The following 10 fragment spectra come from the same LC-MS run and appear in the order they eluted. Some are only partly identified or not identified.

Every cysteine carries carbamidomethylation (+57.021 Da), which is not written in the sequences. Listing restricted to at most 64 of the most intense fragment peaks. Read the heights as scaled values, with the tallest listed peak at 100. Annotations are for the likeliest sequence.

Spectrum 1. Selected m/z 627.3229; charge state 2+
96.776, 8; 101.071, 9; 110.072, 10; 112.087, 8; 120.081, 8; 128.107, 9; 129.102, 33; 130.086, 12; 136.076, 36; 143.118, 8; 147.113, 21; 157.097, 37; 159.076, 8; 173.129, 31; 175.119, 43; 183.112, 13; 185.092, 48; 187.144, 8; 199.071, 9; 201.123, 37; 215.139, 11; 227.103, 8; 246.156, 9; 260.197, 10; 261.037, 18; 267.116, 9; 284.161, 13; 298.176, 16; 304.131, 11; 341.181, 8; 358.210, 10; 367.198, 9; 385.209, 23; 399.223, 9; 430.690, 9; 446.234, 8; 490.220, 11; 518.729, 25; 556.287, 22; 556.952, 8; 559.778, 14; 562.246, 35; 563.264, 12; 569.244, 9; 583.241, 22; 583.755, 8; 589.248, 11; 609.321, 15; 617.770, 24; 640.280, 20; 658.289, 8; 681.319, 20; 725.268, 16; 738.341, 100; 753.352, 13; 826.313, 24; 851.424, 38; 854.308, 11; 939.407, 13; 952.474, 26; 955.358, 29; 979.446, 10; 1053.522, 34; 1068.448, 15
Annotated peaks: -
Likeliest peptide: not identified
Precursor neutral mass: 1252.631 Da

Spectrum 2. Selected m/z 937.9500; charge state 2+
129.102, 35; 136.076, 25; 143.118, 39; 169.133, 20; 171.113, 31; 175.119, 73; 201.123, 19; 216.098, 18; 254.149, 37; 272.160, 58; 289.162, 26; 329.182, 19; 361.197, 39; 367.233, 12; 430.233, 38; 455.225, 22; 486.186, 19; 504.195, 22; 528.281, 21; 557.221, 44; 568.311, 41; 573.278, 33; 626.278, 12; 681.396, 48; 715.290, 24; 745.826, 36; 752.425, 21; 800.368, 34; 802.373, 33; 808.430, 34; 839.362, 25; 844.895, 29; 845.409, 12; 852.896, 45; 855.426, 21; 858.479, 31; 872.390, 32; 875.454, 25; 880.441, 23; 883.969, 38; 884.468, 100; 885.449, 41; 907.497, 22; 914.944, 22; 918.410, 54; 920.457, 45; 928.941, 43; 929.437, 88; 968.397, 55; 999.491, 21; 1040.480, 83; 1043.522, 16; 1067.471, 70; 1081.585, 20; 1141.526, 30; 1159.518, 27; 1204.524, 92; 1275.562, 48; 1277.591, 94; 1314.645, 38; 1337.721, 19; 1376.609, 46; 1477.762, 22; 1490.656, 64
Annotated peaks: 175.119 is y1; 289.162 is y2; 968.397 is y7; 1067.471 is y8; 1204.524 is y9; 1275.562 is y10; 1376.609 is y11; 1490.656 is y12; 745.826 is y12(2+); 802.373 is y13(2+); 852.896 is y14(2+); 171.113 is b2; 272.160 is b3; 808.430 is b8; 907.497 is b9; 254.149 is b3-H2O; 367.233 is b4-H2O; 143.118 is a2; 928.941 is precursor-H2O(2+); 929.437 is precursor-NH3(2+); 216.098 is internal-NT; 329.182 is internal-TIN; 430.233 is internal-TINT; 136.076 is imm(Y)
Likeliest peptide: GITINTAHVEYET(+27.99)ENR (85%)
Calculated mass: 1873.8806 Da
Precursor neutral mass: 1873.885 Da

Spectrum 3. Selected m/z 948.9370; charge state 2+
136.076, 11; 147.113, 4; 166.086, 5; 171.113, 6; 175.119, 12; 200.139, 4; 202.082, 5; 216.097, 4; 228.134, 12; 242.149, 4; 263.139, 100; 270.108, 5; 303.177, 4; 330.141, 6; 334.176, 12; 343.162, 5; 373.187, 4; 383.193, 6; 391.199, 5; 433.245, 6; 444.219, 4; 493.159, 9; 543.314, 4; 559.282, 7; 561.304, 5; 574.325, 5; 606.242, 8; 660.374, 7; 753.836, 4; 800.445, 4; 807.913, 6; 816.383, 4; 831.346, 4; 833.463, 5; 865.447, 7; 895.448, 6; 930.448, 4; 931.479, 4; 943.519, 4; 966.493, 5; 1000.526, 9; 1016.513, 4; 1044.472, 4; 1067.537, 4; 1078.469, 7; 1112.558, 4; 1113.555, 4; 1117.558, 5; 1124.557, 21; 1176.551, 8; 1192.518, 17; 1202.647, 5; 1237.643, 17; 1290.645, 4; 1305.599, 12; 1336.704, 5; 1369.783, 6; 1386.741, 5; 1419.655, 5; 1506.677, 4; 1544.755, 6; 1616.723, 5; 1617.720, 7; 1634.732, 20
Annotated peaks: 166.086 is y1; 263.139 is y2; 391.199 is y3; 228.134 is b3; 343.162 is b4; 1078.469 is b10; 1192.518 is b11; 1305.599 is b12; 1419.655 is b13; 1506.677 is b14; 753.836 is b14(2+); 1634.732 is b15; 373.187 is y3-H2O; 816.383 is b8-H2O; 1616.723 is b15-H2O; 1617.720 is b15-NH3; 200.139 is a3; 171.113 is internal-GL; 202.082 is internal-NS; 216.097 is internal-SQ; 330.141 is internal-NSQ
Likeliest peptide: GGLDFTKDDENINSQPF (99%)
Calculated mass: 1895.8537 Da
Precursor neutral mass: 1895.859 Da

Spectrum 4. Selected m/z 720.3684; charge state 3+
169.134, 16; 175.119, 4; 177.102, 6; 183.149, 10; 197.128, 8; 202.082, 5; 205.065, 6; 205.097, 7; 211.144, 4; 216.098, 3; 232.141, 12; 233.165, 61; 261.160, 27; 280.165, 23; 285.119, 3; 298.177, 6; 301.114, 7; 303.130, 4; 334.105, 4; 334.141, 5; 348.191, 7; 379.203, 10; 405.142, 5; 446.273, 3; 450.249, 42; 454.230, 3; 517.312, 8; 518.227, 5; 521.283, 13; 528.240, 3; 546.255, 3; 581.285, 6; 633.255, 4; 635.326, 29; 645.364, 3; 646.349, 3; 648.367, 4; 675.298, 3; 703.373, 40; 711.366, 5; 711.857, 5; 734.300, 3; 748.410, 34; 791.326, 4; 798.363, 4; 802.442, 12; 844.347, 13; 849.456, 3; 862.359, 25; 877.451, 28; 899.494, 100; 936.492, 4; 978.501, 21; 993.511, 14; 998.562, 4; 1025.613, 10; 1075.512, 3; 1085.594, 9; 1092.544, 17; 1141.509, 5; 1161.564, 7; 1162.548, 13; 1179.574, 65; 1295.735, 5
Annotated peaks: 175.119 is y1; 232.141 is y2; 446.273 is y4; 517.312 is y5; 646.349 is y6; 703.373 is y7; 802.442 is y8; 899.494 is y9; 450.249 is y9(2+); 998.562 is y10; 1085.594 is y11; 1295.735 is y13; 648.367 is y13(2+); 205.065 is b2; 334.105 is b3; 405.142 is b4; 518.227 is b5; 633.255 is b6; 734.300 is b7; 791.326 is b8; 862.359 is b9; 454.230 is b5-CH4SO; 798.363 is b9-CH4SO; 844.347 is b9-H2O; 1141.509 is b12-H2O; 280.165 is internal-PIS-H2O; 298.177 is internal-PIS
Likeliest peptide: GM(+15.99)EALDTGAPISVPVGEATLGR at M+2 (98%)
Calculated mass: 2156.0783 Da
Precursor neutral mass: 2158.083 Da (M+2 peak)

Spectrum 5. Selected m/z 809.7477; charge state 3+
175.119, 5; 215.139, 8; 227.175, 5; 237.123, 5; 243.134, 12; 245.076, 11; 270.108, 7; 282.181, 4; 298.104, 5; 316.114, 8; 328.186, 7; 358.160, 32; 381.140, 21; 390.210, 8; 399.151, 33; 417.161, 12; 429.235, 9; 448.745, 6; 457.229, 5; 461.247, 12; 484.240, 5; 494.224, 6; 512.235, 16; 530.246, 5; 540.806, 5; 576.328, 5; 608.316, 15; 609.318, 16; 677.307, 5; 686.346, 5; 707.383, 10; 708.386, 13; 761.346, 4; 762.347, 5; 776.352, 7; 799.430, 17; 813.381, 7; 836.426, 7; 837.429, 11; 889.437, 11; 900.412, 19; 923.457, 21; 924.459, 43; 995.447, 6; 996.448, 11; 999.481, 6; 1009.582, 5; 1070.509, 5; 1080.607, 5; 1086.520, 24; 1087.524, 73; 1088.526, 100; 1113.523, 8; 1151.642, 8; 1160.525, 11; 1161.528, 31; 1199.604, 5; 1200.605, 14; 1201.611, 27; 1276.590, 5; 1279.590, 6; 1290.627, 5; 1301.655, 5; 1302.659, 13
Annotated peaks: 813.381 is y7; 900.412 is y8; 999.481 is y9; 1113.523 is y10; 1276.590 is y11; 686.346 is b6; 799.430 is b7; 448.745 is b8(2+); 1080.607 is b10; 540.806 is b10(2+); 1151.642 is b11; 576.328 is b11(2+)
Likeliest peptide: LR(+14.02)GESELPIAAYNVSGEYAM(+15.99)VK (15%); LRGESE(+14.02)LPIAAYNVSGEYAM(+15.99)VK (10%); LRGE(+14.02)SELPIAAYNVSGEYAM(+15.99)VK (10%)
Too few site-determining ions to place the modification firmly.
Precursor neutral mass: 2426.221 Da

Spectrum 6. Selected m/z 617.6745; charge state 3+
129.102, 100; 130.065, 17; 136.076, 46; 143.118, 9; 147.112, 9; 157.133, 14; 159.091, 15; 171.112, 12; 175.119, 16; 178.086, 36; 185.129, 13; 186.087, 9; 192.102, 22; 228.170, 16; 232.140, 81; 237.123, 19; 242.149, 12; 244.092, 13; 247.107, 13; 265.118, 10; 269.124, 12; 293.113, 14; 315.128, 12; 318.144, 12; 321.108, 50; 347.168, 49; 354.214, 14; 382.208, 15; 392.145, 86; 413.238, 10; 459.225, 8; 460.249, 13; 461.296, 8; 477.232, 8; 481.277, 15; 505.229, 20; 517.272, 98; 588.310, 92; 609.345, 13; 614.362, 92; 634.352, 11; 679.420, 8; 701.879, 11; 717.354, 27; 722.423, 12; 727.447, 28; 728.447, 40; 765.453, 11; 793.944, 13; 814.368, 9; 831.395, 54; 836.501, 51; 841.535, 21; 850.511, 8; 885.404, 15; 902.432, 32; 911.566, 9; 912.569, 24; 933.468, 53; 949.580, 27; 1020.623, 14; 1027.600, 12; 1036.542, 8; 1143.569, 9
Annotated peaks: 175.119 is y1; 232.140 is y2; 588.310 is y6; 717.354 is y7; 831.395 is y8; 902.432 is y9; 1143.569 is y12; 228.170 is b2; 765.453 is b8; 836.501 is b9; 949.580 is b10; 1020.623 is b11; 814.368 is y8-NH3; 885.404 is y9-NH3; 242.149 is internal-GAI; 269.124 is internal-PGN; 315.128 is internal-ANE; 382.208 is internal-PGNI; 481.277 is internal-PGNIV
Likeliest peptide: VKPGNIVGAIANES(+27.99)GLAGR (85%)
Calculated mass: 1850.0010 Da
Precursor neutral mass: 1850.002 Da

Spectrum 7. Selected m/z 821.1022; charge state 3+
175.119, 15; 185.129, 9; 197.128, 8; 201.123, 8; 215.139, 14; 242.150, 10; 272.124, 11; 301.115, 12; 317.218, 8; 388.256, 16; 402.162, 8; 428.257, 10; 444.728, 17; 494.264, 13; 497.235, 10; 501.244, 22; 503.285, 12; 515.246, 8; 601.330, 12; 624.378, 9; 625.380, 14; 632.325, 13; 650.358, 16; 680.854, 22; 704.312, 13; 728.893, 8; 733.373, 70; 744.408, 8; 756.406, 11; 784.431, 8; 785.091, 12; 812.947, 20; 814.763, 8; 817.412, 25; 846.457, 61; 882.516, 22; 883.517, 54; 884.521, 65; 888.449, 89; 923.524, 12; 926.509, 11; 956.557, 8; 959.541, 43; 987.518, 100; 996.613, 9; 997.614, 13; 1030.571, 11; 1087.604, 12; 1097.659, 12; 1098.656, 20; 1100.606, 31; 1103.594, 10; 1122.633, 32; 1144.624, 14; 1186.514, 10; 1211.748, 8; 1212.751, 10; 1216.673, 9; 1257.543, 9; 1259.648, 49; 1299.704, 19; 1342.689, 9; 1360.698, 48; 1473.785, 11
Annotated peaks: 317.218 is y3; 388.256 is y4; 503.285 is y5; 632.325 is y6; 733.373 is y7; 846.457 is y8; 959.541 is y9; 1087.604 is y10; 1144.624 is y11; 1259.648 is y12; 1360.698 is y13; 680.854 is y13(2+); 1473.785 is y14; 817.412 is b7; 888.449 is b8; 444.728 is b8(2+); 987.518 is b9; 494.264 is b9(2+); 1100.606 is b10; 601.330 is b11(2+); 1342.689 is y13-H2O; 923.524 is b9-CH4SO; 814.763 is precursor-H2O(3+); 185.129 is internal-IA; 197.128 is internal-LT-H2O; 215.139 is internal-LT; 242.150 is internal-QL; 301.115 is internal-N(+0.98)GQ; 402.162 is internal-TN(+0.98)GQ
Likeliest peptide: KAM(+15.99)LEDIAVLTN(+0.98)GQLITEDAGLK at M+1 (90%)
Calculated mass: 2459.2829 Da
Precursor neutral mass: 2460.285 Da (M+1 peak)

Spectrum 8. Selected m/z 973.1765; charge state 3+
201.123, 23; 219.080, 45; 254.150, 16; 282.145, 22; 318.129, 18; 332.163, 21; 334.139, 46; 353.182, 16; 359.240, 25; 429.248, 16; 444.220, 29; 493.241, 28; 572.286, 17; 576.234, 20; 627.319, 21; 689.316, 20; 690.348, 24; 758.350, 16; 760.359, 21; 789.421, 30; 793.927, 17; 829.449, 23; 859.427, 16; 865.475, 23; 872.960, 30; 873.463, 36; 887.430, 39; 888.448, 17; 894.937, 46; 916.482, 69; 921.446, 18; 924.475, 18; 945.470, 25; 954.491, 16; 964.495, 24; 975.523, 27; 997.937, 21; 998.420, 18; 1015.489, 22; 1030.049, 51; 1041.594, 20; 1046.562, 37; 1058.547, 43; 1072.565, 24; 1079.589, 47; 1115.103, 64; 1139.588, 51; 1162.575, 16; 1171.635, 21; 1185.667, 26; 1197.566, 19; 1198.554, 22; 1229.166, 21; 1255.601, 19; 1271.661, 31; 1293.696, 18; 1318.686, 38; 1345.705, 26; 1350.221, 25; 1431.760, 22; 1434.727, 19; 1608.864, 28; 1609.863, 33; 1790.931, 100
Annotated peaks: 1318.686 is y12; 1431.760 is y13; 865.475 is y16(2+); 1030.049 is y19(2+); 1079.589 is y20(2+); 1115.103 is y21(2+); 1171.635 is y22(2+); 1229.166 is y23(2+); 1293.696 is y24(2+); 1350.221 is y25(2+); 219.080 is b2; 332.163 is b3; 576.234 is b5; 689.316 is b6; 760.359 is b7; 859.427 is b8; 964.495 is y18-H2O(2+); 954.491 is b9-H2O
Likeliest peptide: AM(+15.99)LEDIAVLTN(+0.98)GQLITEDAGLKLENTK (85%)
Calculated mass: 2916.5002 Da
Precursor neutral mass: 2916.508 Da

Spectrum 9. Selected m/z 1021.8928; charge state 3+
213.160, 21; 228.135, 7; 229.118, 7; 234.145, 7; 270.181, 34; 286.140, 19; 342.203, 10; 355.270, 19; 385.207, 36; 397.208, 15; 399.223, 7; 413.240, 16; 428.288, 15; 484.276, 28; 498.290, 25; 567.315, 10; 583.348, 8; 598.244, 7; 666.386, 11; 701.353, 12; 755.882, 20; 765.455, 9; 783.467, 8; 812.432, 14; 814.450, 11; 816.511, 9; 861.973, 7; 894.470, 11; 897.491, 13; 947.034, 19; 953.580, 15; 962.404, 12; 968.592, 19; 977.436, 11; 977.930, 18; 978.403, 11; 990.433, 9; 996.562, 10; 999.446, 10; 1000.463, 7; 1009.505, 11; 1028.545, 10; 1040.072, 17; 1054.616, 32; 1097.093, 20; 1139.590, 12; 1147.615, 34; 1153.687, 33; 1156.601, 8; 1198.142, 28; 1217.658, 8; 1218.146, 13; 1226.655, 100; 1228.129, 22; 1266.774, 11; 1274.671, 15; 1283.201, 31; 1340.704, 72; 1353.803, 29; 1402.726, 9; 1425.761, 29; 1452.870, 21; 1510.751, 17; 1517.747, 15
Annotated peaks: 1510.751 is y15; 755.882 is y15(2+); 812.432 is y16(2+); 861.973 is y17(2+); 897.491 is y18(2+); 947.034 is y19(2+); 996.562 is y20(2+); 1040.072 is y21(2+); 1097.093 is y22(2+); 1147.615 is y23(2+); 1198.142 is y24(2+); 1226.655 is y25(2+); 1283.201 is y26(2+); 1340.704 is y27(2+); 1425.761 is y29(2+); 213.160 is b2; 270.181 is b3; 498.290 is b5; 385.207 is y8-H2O(2+); 1217.658 is y25-H2O(2+); 1218.146 is y25-NH3(2+); 1274.671 is y26-NH3(2+); 228.135 is internal-QV; 229.118 is internal-ID; 286.140 is internal-GID; 342.203 is internal-IDL; 399.223 is internal-GIDL; 413.240 is internal-AVLE
Likeliest peptide: IVGIDLGTTNSVVAVLEGGRPQVIANAEGGR at M+1 (99%)
Calculated mass: 3061.6520 Da
Precursor neutral mass: 3062.657 Da (M+1 peak)

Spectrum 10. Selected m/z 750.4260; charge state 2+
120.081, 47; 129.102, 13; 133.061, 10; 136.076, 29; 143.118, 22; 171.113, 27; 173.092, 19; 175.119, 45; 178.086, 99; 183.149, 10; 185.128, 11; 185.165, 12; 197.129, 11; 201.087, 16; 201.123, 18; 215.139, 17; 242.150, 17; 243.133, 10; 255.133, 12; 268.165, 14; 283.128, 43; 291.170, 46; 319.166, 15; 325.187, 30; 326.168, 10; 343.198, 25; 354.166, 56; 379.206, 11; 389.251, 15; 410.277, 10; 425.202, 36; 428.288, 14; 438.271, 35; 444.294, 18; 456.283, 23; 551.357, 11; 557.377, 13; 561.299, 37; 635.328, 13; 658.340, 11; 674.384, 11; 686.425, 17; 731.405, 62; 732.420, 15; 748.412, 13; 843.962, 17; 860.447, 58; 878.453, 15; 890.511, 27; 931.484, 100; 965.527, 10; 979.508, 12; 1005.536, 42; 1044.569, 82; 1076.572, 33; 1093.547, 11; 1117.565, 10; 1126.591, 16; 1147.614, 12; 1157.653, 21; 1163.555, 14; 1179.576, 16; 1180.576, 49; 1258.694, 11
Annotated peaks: 175.119 is y1; 389.251 is y3; 561.299 is y5; 674.384 is y6; 731.405 is y7; 860.447 is y8; 931.484 is y9; 1044.569 is y10; 1157.653 is y11; 1258.694 is y12; 171.113 is b2; 242.150 is b3; 343.198 is b4; 456.283 is b5; 325.187 is b4-H2O; 438.271 is b5-H2O; 551.357 is b6-H2O; 143.118 is a2; 428.288 is a5
Likeliest peptide: GIATLLAEGLGDTIR (80%); GIATLLAEGLGDTLR (15%)
The I/L forms fit the peaks equally well.
Precursor neutral mass: 1498.837 Da

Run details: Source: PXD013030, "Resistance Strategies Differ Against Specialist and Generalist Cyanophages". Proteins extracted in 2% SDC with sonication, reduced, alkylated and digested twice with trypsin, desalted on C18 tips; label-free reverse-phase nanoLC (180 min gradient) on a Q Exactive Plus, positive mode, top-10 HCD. Enzyme used for proteolysis: trypsin. The method of fragmentation was HCD.